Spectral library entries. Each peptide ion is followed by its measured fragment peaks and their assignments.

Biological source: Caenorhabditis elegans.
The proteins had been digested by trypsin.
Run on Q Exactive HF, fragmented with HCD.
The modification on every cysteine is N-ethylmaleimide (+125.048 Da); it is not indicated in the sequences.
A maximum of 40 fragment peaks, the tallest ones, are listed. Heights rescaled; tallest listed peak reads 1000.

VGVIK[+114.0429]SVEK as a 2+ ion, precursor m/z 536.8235
m/z=973.5690; rel_int=614; label=y(8) / m/z=916.5469; rel_int=251; label=y(7) / m/z=817.4782; rel_int=896; label=y(6) / m/z=781.8823; rel_int=268 /
m/z=704.3939; rel_int=1000; label=y(5) / m/z=558.2884; rel_int=108; label=int. K[+114.0429]SVE / m/z=487.2871; rel_int=122; label=y(8)(2+) / m/z=479.8003; rel_int=128 /
m/z=462.2559; rel_int=498; label=y(4) / m/z=458.7769; rel_int=218; label=y(7)(2+) / m/z=409.2426; rel_int=406; label=y(6)(2+) / m/z=301.1142; rel_int=150 /
m/z=277.1183; rel_int=144 / m/z=276.1554; rel_int=169; label=y(2) / m/z=258.1448; rel_int=139; label=y(2)-18 / m/z=256.1655; rel_int=639; label=b(3) /
m/z=249.1234; rel_int=179 / m/z=244.0929; rel_int=129 / m/z=235.1077; rel_int=162 / m/z=211.1441; rel_int=177 /
m/z=203.1026; rel_int=441 / m/z=185.1649; rel_int=218 / m/z=184.0733; rel_int=152 / m/z=157.0972; rel_int=515; label=b(2) /
m/z=147.1128; rel_int=390; label=y(1) / m/z=147.0764; rel_int=492 / m/z=136.0757; rel_int=185 / m/z=133.0608; rel_int=244 /
m/z=130.0864; rel_int=182; label=y(1)-17 / m/z=130.0500; rel_int=277 / m/z=129.1024; rel_int=791; label=a(2) / m/z=120.0810; rel_int=971 /
m/z=115.0505; rel_int=148 / m/z=110.0716; rel_int=136 / m/z=102.0553; rel_int=255; label=E immonium / m/z=101.0713; rel_int=123 /
m/z=87.0558; rel_int=164 / m/z=86.0970; rel_int=751; label=L/I immonium / m/z=84.0814; rel_int=669; label=K-17 immonium / m/z=84.0449; rel_int=240; label=E-18 immonium
Est. probability: 0.99

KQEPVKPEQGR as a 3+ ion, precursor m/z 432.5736
m/z=910.5101; rel_int=64; label=y(8) / m/z=714.3894; rel_int=94; label=y(6) / m/z=586.2946; rel_int=681; label=y(5) / m/z=584.3105; rel_int=55; label=y(10)(2+) /
m/z=582.3237; rel_int=71; label=b(5) / m/z=575.7971; rel_int=125; label=y(10)-17(2+) / m/z=511.2748; rel_int=147; label=y(9)-18(2+) / m/z=489.2423; rel_int=95; label=y(4) /
m/z=455.7589; rel_int=161; label=y(8)(2+) / m/z=426.8985; rel_int=151; label=parent-17(3+) / m/z=392.9475; rel_int=93 / m/z=386.2013; rel_int=62; label=b(3) /
m/z=384.2749; rel_int=61 / m/z=373.0665; rel_int=68 / m/z=362.0261; rel_int=79 / m/z=360.1991; rel_int=118; label=y(3) /
m/z=357.6985; rel_int=64; label=y(6)(2+) / m/z=325.2238; rel_int=60; label=int. PVK / m/z=301.1369; rel_int=121 / m/z=293.6508; rel_int=291; label=y(5)(2+) /
m/z=289.1367; rel_int=128 / m/z=272.1104; rel_int=89 / m/z=247.0748; rel_int=63 / m/z=240.1344; rel_int=95; label=b(2)-17 /
m/z=229.1045; rel_int=93 / m/z=217.1044; rel_int=149 / m/z=210.9503; rel_int=92 / m/z=208.9532; rel_int=77 /
m/z=199.1075; rel_int=53 / m/z=197.1285; rel_int=62; label=int. PV / m/z=175.1190; rel_int=63; label=y(1) / m/z=169.1337; rel_int=65; label=int. PV-28 /
m/z=147.1129; rel_int=55 / m/z=145.0720; rel_int=83 / m/z=133.0721; rel_int=60 / m/z=129.1024; rel_int=1000 /
m/z=110.0716; rel_int=142 / m/z=104.1075; rel_int=58 / m/z=102.0553; rel_int=65; label=E immonium / m/z=98.9846; rel_int=193
Est. probability: 0.99

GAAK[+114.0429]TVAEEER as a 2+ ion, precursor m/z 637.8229
m/z=860.3887; rel_int=152 / m/z=833.4006; rel_int=1000; label=y(7) / m/z=732.3513; rel_int=527; label=y(6) / m/z=633.2847; rel_int=484; label=y(5) /
m/z=628.8167; rel_int=134; label=parent-18(2+) / m/z=625.5460; rel_int=60 / m/z=616.7408; rel_int=126 / m/z=581.3002; rel_int=79 /
m/z=574.2957; rel_int=117 / m/z=573.7919; rel_int=69; label=y(9)(2+) / m/z=562.2479; rel_int=233; label=y(4) / m/z=538.2725; rel_int=279; label=y(8)(2+) /
m/z=484.2408; rel_int=185 / m/z=465.2464; rel_int=120 / m/z=454.2290; rel_int=167 / m/z=442.2408; rel_int=175; label=b(4) /
m/z=437.2034; rel_int=231 / m/z=433.2027; rel_int=135; label=y(3) / m/z=369.1410; rel_int=259 / m/z=314.1816; rel_int=62; label=int. AK[+114.0429] /
m/z=304.1625; rel_int=61; label=y(2) / m/z=284.1249; rel_int=66 / m/z=279.1340; rel_int=273 / m/z=271.1403; rel_int=174 /
m/z=269.1608; rel_int=186 / m/z=240.0981; rel_int=65 / m/z=189.0869; rel_int=79 / m/z=187.1080; rel_int=64 /
m/z=185.0919; rel_int=69 / m/z=175.1192; rel_int=163; label=y(1) / m/z=169.0970; rel_int=65 / m/z=156.0768; rel_int=1000 /
m/z=155.0816; rel_int=68 / m/z=130.0653; rel_int=67 / m/z=129.1024; rel_int=326 / m/z=129.0662; rel_int=72; label=b(2) /
m/z=110.0716; rel_int=589 / m/z=101.0714; rel_int=134; label=a(2) / m/z=97.2000; rel_int=66 / m/z=97.1967; rel_int=71
Est. probability: 0.99

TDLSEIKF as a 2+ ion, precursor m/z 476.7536
m/z=851.4539; rel_int=77; label=y(7) / m/z=736.4245; rel_int=209; label=y(6) / m/z=623.3403; rel_int=295; label=y(5) / m/z=536.3090; rel_int=53; label=y(4) /
m/z=443.2510; rel_int=54; label=int. LSEI / m/z=407.2656; rel_int=122; label=y(3) / m/z=341.2185; rel_int=88 / m/z=330.1660; rel_int=266; label=b(3) /
m/z=312.1552; rel_int=114; label=b(3)-18 / m/z=294.1812; rel_int=371; label=y(2) / m/z=263.1391; rel_int=121 / m/z=242.1862; rel_int=201; label=int. IK /
m/z=217.0819; rel_int=722; label=b(2) / m/z=201.1233; rel_int=101; label=int. LS / m/z=199.0966; rel_int=135 / m/z=195.1129; rel_int=242 /
m/z=189.0870; rel_int=442; label=a(2) / m/z=187.1078; rel_int=67 / m/z=177.1124; rel_int=84 / m/z=173.0557; rel_int=54 /
m/z=171.0764; rel_int=346 / m/z=166.0864; rel_int=164; label=y(1) / m/z=159.1128; rel_int=101 / m/z=145.0972; rel_int=75 /
m/z=136.0758; rel_int=101 / m/z=133.0860; rel_int=191 / m/z=129.1024; rel_int=843 / m/z=129.0660; rel_int=119 /
m/z=120.0810; rel_int=257; label=F immonium / m/z=114.0917; rel_int=83 / m/z=89.0603; rel_int=229 / m/z=87.0446; rel_int=50 /
m/z=86.0970; rel_int=1000; label=L/I immonium / m/z=86.0606; rel_int=49 / m/z=84.0814; rel_int=288; label=K-17 immonium / m/z=84.0450; rel_int=83; label=E-18 immonium /
m/z=74.0607; rel_int=444; label=a(1) / m/z=72.0814; rel_int=121 / m/z=70.0658; rel_int=249 / m/z=68.3671; rel_int=131
Est. probability: 0.99

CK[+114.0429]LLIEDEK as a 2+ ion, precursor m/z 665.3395
m/z=859.4772; rel_int=1000; label=y(7) / m/z=826.3785; rel_int=268 / m/z=746.3932; rel_int=964; label=y(6) / m/z=697.3698; rel_int=150; label=b(4) /
m/z=652.3101; rel_int=186 / m/z=636.8289; rel_int=188 / m/z=633.3094; rel_int=875; label=y(5) / m/z=608.3179; rel_int=345 /
m/z=594.2914; rel_int=162 / m/z=584.2863; rel_int=182; label=b(3) / m/z=539.2285; rel_int=489 / m/z=520.2252; rel_int=853; label=y(4) /
m/z=502.2141; rel_int=218; label=y(4)-18 / m/z=471.2031; rel_int=232; label=b(2) / m/z=463.2521; rel_int=318 / m/z=426.1442; rel_int=952 /
m/z=406.1606; rel_int=175 / m/z=398.1493; rel_int=346 / m/z=391.1823; rel_int=481; label=y(3) / m/z=388.1500; rel_int=229 /
m/z=364.2338; rel_int=165 / m/z=362.2034; rel_int=535 / m/z=315.0758; rel_int=207 / m/z=276.1553; rel_int=721; label=y(2) /
m/z=272.1241; rel_int=475 / m/z=270.1812; rel_int=303 / m/z=261.1557; rel_int=497 / m/z=259.0924; rel_int=409 /
m/z=258.1448; rel_int=518; label=y(2)-18 / m/z=241.0820; rel_int=166 / m/z=231.0974; rel_int=272 / m/z=219.1492; rel_int=164 /
m/z=201.1234; rel_int=277 / m/z=173.1285; rel_int=336 / m/z=147.1128; rel_int=376; label=y(1) / m/z=136.0757; rel_int=574 /
m/z=130.0864; rel_int=169; label=y(1)-17 / m/z=129.1024; rel_int=459; label=y(1)-18 / m/z=120.0810; rel_int=827 / m/z=102.0553; rel_int=187; label=E immonium
Est. probability: 0.99